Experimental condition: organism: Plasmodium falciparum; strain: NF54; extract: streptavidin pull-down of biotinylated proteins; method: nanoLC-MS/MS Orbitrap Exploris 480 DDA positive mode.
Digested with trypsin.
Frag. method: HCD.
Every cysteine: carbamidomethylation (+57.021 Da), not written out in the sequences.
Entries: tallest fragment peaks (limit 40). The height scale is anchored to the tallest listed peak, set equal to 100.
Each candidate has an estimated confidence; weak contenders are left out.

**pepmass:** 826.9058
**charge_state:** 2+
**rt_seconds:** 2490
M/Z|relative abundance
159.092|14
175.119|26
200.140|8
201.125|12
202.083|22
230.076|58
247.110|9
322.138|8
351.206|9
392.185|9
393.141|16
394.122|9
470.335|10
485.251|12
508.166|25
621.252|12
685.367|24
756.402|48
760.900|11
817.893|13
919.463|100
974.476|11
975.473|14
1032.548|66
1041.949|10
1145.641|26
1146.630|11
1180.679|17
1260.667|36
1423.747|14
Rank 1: NDYDLLYASIFYR - confident, 99%
Chemical formula: C78H109N17O23 | Cleavages seen: 9 of 12 | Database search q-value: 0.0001 | Observed mass: 1651.797 Da | Residues the ladder does not order: N1-D2, S9-I10, F11-Y12
Identified fragments:
175.119 y1
201.125 internal-SI
202.083 a2
230.076 b2
322.138 internal-YAS
393.141 b3
394.122 internal-DYD
485.251 y3
508.166 b4
621.252 b5
685.367 y5
756.402 y6
817.893 precursor-H2O 2+
919.463 y7
1032.548 y8
1145.641 y9
1260.667 y10
1423.747 y11